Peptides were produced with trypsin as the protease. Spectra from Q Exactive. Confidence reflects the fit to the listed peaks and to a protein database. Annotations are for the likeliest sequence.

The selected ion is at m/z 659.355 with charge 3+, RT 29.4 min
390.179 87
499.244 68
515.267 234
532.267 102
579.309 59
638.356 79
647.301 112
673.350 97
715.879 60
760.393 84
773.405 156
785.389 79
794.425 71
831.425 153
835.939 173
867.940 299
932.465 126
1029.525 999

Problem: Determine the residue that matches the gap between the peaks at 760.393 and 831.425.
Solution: The gap equals 71.032 and corresponds to alanine (A), which has a residue mass of 71.037.

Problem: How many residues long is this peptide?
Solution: Peptide length = 17 residues.

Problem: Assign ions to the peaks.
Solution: 532.267 (y4) | 647.301 (y5 +D) | 760.393 (y6 +L) | 831.425 (y7 +A) | 932.465 (y8 +T) | 1029.525 (y9 +P) | 515.267 (y9++) | 579.309 (y10++ +K) | 673.350 (y12++ +TS) | 794.425 (y14++ +EI) | 867.940 (y15++ +M[Oxidation]) | 835.939 (y15-CH4SO++)

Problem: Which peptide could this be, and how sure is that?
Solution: LKM[Oxidation]EITSKPTALDELDR
Confidence: 0.99

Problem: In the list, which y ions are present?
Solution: y4, y5, y6, y7, y8, y9, y10, y12, y14 and y15.

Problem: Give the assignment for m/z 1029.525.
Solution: At m/z 1029.525: y9, corresponding to the last 9 residues (PTALDELDR), charge 1+.